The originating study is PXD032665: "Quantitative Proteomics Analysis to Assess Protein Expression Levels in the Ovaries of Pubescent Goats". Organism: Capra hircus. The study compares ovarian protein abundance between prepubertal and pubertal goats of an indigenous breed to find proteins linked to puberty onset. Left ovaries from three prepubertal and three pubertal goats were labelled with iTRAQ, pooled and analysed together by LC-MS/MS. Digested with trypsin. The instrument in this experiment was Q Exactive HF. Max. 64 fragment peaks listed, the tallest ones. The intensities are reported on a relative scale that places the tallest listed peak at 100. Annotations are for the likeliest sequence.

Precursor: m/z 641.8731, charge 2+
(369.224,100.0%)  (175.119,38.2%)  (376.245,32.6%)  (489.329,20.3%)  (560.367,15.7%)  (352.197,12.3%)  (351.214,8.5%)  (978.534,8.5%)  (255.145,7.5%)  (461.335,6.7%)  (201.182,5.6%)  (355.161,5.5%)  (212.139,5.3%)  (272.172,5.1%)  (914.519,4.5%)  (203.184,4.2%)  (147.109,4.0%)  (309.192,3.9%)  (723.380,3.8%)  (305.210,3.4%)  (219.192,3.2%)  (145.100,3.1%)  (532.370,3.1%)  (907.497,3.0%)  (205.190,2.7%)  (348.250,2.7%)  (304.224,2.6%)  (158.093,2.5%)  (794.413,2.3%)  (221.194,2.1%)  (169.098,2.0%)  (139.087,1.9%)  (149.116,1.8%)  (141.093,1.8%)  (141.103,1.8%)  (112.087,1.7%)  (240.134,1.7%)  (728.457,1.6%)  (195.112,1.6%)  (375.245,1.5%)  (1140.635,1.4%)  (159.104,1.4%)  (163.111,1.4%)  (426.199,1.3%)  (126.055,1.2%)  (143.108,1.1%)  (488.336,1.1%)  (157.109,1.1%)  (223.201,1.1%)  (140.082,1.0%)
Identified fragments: 175.119 = y1, 272.172 = y2, 369.224 = y3, 723.380 = y7, 794.413 = y8, 907.497 = y9, 376.245 = b1, 489.329 = b2, 560.367 = b3, 728.457 = b5, 914.519 = b7, 157.109 = y1-H2O, 158.093 = y1-NH3, 255.145 = y2-NH3, 351.214 = y3-H2O, 352.197 = y3-NH3, 348.250 = a1, 461.335 = a2, 532.370 = a3, 141.103 = int(AP-CO), 169.098 = int(AP), 195.112 = int(PP), 240.134 = int(APA), 355.161 = int(PAAD), 112.087 = imm R-NH3, 305.210 = intact tag
Assignment: (+304.21)-ALAPAADPPR (0.99)
PTMs: an iTRAQ 8-plex tag on the N-terminus
Formula: C50[13C]7H95N16[15N]O16
Calculated mass: 1281.7348 Da
Precursor mass error: -2.4 ppm
Matched intensity: 82%
Cleavages seen: 7 of 9
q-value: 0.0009
Organism: Capra hircus